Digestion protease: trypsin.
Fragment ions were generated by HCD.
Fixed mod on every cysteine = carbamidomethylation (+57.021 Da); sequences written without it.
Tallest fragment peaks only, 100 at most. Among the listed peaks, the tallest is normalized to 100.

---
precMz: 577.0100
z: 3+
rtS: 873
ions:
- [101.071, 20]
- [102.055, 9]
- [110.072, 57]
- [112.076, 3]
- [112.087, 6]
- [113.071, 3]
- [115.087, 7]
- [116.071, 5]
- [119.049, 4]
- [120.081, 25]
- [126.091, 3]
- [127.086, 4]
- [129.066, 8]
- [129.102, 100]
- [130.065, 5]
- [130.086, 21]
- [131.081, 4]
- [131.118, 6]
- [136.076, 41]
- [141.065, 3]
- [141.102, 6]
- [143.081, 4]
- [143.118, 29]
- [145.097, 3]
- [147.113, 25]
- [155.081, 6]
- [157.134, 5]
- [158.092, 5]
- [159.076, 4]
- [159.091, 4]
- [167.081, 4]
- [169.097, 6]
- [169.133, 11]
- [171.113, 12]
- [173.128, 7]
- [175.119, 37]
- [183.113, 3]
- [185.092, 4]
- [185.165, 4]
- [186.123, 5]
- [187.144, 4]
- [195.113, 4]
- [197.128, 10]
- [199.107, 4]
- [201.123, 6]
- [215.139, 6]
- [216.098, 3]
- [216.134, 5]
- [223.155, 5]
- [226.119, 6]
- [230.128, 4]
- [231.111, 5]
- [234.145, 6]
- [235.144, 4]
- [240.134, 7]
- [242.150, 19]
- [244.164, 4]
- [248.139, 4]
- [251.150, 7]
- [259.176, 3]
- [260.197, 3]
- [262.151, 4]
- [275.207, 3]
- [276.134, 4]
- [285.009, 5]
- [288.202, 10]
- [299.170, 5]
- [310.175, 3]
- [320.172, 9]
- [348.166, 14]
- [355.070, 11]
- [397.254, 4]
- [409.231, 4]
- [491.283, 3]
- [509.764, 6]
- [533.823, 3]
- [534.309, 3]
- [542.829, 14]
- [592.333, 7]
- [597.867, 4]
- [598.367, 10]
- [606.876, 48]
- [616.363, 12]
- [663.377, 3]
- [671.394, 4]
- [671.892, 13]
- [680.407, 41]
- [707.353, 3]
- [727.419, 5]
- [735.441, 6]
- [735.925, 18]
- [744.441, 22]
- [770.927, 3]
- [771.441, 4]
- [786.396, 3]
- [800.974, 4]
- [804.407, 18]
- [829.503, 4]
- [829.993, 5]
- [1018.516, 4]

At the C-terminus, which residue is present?
K, that is, lysine.

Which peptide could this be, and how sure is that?
  AGLQFPVGRIHRHLK 99%

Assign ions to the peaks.
101.071 a2
110.072 H immonium
112.087 R-17 immonium
120.081 F immonium
129.066 b2
129.102 y1-18
130.086 y1-17
147.113 y1
242.150 b3
260.197 y2
299.170 internal GLQ
397.254 y3
598.367 y10-17^2
606.876 y10^2
671.892 y11-17^2
680.407 y11^2
735.925 y12-17^2
744.441 y12^2
800.974 y13^2

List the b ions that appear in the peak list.
b2 and b3.

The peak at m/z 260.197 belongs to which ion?
The signal at m/z 260.197 is annotated y2: the last 2 residues (LK), charge 1+.

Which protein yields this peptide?
Histone H2A.Z (H2AZ1, P0C0S5), residues 24 to 38 (other genes whose proteins hold it: 1).

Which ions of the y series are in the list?
y1, y2, y3, y10, y11, y12 and y13.